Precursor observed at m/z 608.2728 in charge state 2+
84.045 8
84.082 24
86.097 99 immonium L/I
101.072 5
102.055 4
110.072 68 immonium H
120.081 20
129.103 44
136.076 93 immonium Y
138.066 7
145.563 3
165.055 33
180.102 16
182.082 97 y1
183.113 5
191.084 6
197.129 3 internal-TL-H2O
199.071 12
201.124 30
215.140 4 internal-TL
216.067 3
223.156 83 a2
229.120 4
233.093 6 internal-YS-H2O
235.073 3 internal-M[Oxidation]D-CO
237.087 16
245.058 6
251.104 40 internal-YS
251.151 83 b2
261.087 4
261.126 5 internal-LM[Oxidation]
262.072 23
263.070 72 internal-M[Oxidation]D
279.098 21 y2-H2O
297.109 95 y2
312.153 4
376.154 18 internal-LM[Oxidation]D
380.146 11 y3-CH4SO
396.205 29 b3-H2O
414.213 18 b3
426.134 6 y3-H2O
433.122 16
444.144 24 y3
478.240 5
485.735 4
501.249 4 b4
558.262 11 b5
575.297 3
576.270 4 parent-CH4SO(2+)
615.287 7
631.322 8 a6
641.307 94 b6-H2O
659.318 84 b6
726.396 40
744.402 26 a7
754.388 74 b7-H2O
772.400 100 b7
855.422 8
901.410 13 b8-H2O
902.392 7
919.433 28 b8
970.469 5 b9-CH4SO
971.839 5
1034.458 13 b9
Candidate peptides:
  HIYSGTLM[Oxidation]DY [99%]
Modified residues: oxidation on M8
Elemental formula: C54H78N12O18S
Precursor error: +2.7 ppm
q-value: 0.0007
Protein match: Tyrosine-protein kinase JAK1 (JAK1, P23458)
Position in protein: 596-605
Protein's organism: Homo sapiens
Residues whose order the peaks leave open: H1-I2

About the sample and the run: The specimen is from Homo sapiens. Recorded for this sample: extract: MHC class I immunoprecipitated peptides. Keep in mind that nobody digested this sample with a protease before measuring it. Source instrument: orbitrap.